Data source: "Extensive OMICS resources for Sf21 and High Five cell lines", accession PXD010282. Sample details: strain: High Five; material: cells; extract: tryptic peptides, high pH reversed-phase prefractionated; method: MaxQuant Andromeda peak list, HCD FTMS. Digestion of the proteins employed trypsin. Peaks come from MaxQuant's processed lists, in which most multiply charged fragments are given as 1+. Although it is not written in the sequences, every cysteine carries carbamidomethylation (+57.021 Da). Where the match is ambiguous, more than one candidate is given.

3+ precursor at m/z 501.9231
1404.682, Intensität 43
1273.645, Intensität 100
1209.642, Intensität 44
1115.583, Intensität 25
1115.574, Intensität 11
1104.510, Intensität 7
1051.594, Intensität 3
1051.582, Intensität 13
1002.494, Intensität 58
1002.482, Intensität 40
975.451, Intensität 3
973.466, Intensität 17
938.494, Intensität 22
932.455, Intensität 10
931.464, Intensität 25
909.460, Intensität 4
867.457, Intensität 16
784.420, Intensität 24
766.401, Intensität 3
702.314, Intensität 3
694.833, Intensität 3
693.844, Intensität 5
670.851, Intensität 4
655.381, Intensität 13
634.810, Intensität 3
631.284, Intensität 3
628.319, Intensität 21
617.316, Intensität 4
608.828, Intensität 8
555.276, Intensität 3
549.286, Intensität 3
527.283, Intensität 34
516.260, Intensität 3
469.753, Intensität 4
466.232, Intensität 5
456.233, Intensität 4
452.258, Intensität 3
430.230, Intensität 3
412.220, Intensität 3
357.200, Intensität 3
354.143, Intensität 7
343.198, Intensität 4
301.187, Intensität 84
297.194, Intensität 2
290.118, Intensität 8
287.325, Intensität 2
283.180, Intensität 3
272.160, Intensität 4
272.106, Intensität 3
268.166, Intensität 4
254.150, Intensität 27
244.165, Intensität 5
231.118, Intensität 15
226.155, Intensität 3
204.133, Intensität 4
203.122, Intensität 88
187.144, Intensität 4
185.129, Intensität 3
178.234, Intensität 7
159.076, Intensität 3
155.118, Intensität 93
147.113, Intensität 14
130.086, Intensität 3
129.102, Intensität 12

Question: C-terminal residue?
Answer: Residue: lysine (K).

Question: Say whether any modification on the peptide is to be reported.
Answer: Yes, it carries oxidation on M7.

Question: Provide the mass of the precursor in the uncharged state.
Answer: (m/z − 1.00728) × 3 = 1502.747 Da.

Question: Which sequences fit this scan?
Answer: VMGTLAM(+15.99)EKPEPGK, very strong, 99%

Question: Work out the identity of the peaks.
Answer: 129.10: y1-H2O, 130.09: y1-NH3, 147.11: y1, 159.08: internal-GT, 185.13: internal-LA, 203.12: a2, 204.13: y2, 226.16: internal-KP, 231.12: b2, 254.15: internal-GTL-H2O, 272.11: internal-MGT-H2O, 272.16: internal-GTL, 290.12: internal-MGT, 301.19: y3, 343.20: internal-GTLA, 412.22: y4-H2O, 430.23: y4, 466.23: y8 2+, 527.28: y5, 549.29: y10-H2O 2+, 628.32: y12-H2O 2+, 655.38: y6, 693.84: y13-H2O 2+, 784.42: y7, 867.46: y8-CH4SO, 931.46: y8, 938.49: y9-CH4SO, 1002.49: y9, 1051.58: y10-CH4SO, 1115.57: y10, 1209.64: y12-CH4SO, 1273.65: y12, 1404.68: y13